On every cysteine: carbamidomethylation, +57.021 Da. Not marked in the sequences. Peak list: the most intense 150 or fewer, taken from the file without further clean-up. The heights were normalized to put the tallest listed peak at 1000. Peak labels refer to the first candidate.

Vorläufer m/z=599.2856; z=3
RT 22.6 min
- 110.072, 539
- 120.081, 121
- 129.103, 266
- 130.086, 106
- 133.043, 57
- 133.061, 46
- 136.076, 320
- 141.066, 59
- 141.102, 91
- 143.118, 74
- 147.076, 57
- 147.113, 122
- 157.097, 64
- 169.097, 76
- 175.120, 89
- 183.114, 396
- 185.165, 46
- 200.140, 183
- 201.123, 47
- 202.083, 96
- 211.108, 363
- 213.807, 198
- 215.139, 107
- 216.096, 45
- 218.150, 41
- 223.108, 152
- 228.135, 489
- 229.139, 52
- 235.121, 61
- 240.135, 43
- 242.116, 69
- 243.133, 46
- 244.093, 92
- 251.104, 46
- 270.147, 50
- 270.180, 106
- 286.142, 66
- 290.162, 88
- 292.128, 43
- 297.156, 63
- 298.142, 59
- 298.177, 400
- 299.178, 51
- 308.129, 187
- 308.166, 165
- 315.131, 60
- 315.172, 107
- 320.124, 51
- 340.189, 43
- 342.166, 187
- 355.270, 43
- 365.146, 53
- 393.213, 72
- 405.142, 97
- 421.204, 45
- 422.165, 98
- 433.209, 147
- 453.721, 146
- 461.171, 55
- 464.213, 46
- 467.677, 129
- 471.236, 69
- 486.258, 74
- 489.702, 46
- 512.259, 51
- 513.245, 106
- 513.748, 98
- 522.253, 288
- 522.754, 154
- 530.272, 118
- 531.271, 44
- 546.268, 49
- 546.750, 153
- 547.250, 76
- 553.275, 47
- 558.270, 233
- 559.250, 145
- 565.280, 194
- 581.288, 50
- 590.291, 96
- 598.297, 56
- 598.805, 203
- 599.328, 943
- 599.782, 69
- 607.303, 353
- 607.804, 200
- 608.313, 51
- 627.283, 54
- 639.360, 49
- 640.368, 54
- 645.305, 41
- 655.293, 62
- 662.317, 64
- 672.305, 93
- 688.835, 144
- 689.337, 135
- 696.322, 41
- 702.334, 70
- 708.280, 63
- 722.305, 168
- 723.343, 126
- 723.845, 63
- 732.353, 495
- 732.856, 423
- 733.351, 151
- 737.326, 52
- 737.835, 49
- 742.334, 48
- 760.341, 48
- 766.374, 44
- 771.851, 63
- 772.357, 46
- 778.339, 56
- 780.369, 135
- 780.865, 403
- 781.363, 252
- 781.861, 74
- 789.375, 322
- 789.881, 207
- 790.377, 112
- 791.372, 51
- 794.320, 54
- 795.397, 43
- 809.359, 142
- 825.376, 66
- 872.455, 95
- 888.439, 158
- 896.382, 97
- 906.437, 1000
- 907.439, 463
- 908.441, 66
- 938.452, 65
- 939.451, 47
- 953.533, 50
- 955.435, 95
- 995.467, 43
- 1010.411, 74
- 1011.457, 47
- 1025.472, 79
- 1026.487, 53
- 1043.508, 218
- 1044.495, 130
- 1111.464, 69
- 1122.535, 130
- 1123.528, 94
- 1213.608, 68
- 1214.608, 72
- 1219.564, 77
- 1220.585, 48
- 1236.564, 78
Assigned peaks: no ion series assigned
Top hit: no peptide assigned

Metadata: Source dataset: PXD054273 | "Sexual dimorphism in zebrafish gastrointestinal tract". The sample derives from Danio rerio. Sample details: material: gastrointestinal tract. The digest was prepared with trypsin. Instrument used: Q Exactive HF. Fragmentation used: HCD.